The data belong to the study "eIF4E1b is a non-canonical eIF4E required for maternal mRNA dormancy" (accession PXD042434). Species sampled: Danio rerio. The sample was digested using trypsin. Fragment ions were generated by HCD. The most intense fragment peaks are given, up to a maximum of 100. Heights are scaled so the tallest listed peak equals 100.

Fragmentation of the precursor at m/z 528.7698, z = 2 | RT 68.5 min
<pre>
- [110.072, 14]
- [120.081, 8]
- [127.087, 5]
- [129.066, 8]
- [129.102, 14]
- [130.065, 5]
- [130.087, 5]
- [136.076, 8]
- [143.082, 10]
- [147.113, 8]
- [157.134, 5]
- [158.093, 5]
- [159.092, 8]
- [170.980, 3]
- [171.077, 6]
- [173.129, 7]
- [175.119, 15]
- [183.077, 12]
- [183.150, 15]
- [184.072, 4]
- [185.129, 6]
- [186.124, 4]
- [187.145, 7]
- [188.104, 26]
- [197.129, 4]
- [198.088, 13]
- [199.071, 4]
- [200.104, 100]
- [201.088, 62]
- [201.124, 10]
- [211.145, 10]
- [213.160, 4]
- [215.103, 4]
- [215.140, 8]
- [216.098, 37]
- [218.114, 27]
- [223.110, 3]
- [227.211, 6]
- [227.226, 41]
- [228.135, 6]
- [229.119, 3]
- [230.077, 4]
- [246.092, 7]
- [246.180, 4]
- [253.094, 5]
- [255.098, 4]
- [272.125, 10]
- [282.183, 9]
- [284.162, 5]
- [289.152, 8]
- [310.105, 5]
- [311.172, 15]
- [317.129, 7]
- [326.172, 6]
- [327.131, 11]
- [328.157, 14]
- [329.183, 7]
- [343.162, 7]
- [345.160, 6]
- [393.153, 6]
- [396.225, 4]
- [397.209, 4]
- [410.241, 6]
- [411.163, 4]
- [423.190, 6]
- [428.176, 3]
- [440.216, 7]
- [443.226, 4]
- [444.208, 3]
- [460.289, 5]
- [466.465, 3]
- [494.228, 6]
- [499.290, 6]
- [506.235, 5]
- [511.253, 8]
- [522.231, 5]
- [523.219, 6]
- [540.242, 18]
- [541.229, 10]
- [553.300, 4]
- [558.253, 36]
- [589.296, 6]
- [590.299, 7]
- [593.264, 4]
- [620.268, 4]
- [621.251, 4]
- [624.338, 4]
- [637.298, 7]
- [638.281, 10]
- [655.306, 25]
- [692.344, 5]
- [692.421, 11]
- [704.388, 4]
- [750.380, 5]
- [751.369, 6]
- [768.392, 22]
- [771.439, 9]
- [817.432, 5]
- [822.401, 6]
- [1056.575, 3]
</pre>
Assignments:
218.114  y2
289.152  y3
499.290  y5
216.098  b2
329.183  b3
443.226  b4
558.253  b5
655.306  b6
768.392  b7
200.104  y2-H2O
201.088  y2-NH3
272.125  y3-NH3
198.088  b2-H2O
199.071  b2-NH3
311.172  b3-H2O
540.242  b5-H2O
541.229  b5-NH3
637.298  b6-H2O
638.281  b6-NH3
750.380  b7-H2O
751.369  b7-NH3
822.401  b8-NH3
188.104  a2
282.183  internal PLA
326.172  internal DPL
327.131  internal NDP
343.162  internal IND
397.209  internal DPLA
410.241  internal PLAQ
440.216  internal INDP
444.208  internal TIND
Proposed peptide: NTINDPLAQA [near certain]
PTMs: none; Monoisotopic mass: 1055.5247 Da; Bond coverage: 7 of 9; From protein: Myosin-9a isoform X1 (myh9a, A0A8M2BD16); Species: Danio rerio; Observed mass: 1055.525 Da